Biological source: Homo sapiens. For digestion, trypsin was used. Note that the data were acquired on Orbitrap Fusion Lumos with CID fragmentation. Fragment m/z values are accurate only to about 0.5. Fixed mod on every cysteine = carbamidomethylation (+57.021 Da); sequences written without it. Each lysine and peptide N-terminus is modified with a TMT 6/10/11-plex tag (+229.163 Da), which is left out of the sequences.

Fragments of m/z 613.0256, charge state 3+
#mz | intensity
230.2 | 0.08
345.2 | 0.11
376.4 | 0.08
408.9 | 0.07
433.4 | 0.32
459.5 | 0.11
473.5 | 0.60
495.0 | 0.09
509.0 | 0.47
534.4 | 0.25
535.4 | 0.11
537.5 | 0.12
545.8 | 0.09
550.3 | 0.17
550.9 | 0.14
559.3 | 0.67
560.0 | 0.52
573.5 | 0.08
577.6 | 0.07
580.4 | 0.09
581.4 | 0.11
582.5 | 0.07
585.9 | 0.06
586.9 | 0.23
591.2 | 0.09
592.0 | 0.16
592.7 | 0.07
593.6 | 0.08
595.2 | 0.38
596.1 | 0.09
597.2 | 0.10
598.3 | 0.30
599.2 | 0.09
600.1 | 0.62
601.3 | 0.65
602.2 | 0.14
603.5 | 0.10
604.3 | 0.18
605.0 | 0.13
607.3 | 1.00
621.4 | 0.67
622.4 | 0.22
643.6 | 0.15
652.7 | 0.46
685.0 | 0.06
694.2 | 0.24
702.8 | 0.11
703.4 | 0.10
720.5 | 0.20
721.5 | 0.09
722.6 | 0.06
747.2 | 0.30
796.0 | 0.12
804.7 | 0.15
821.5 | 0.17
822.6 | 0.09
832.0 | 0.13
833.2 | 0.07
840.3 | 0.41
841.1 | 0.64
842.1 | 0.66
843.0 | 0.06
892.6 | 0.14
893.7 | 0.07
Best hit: DKNEATVSTGK, very strong, 99%
PTMs: only the fixed ones
Precursor mass error: -0.6 ppm
Explained intensity: 47%
Bonds covered: 9 of 10
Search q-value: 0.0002
Neutral mass: 1836.055 Da
Peak identities: 345.2 -> b1, 376.4 -> y1, 408.9 -> b3++, 433.4 -> y2, 473.5 -> b4++, 509.0 -> b5++, 534.4 -> y3, 535.4 -> y3 13C, 559.3 -> b6++, 600.1 -> b7-H2O++, 607.3 -> precursor-H2O+++, 621.4 -> y4, 622.4 -> y4 13C, 652.7 -> b8++, 720.5 -> y5, 721.5 -> y5 13C, 747.2 -> y10++, 821.5 -> y6, 822.6 -> y6 13C, 892.6 -> y7, 893.7 -> y7 13C